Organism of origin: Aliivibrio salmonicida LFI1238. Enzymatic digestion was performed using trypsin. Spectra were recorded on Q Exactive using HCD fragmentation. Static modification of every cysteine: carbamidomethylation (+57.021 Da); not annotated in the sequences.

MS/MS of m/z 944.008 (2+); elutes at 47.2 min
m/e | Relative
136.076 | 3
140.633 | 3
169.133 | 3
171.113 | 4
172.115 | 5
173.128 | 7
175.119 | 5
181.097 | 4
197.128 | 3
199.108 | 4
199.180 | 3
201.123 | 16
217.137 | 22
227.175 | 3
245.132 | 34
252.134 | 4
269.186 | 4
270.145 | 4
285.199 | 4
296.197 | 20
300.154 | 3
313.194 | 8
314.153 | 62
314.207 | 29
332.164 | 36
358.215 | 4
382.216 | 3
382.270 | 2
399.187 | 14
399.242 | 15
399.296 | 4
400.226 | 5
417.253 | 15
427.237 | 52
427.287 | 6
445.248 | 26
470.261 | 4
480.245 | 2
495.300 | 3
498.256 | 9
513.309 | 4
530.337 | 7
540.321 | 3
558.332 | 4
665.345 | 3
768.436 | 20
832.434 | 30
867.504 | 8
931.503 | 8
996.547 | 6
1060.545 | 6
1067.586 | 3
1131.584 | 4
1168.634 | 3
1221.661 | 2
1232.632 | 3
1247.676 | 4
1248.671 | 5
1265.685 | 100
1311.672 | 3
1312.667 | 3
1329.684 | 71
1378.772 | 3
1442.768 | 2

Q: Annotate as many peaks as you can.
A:
| m/z | ion |
|---|---|
| 169.13 | VP-CO internal |
| 171.11 | PT-CO internal |
| 173.13 | LS-CO internal |
| 175.12 | y1 |
| 181.10 | PT-H2O internal |
| 197.13 | VP internal |
| 199.11 | PT internal |
| 199.18 | LI-CO internal |
| 201.12 | LS internal |
| 217.14 | a2 |
| 227.18 | LI internal |
| 245.13 | b2 |
| 252.13 | PTA-H2O internal |
| 270.15 | PTA internal |
| 296.20 | VPV internal |
| 300.15 | AEV internal |
| 314.15 | b3-H2O |
| 314.21 | LSL internal |
| 332.16 | b3 |
| 399.19 | PTAE internal |
| 417.25 | a4 |
| 427.24 | b4-H2O |
| 445.25 | b4 |
| 498.26 | PTAEV internal |
| 530.34 | a5 |
| 540.32 | b5-H2O |
| 558.33 | b5 |
| 665.35 | y12^2 |
| 768.44 | y7-CH4SO |
| 832.43 | y7 |
| 867.50 | y8-CH4SO |
| 931.50 | y8 |
| 996.55 | y9-CH4SO |
| 1060.55 | y9 |
| 1067.59 | y10-CH4SO |
| 1131.58 | y10 |
| 1168.63 | y11-CH4SO |
| 1232.63 | y11 |
| 1265.69 | y12-CH4SO |
| 1311.67 | y12-H2O |
| 1312.67 | y12-NH3 |
| 1329.68 | y12 |
| 1378.77 | y13-CH4SO |
| 1442.77 | y13 |

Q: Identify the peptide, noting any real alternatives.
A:
1. MLSLIPTAEVPVTNM[Oxidation]VR 99%

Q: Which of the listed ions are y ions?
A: y1, y7, y8, y9, y10, y11, y12 and y13.

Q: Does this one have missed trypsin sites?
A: Count: 0.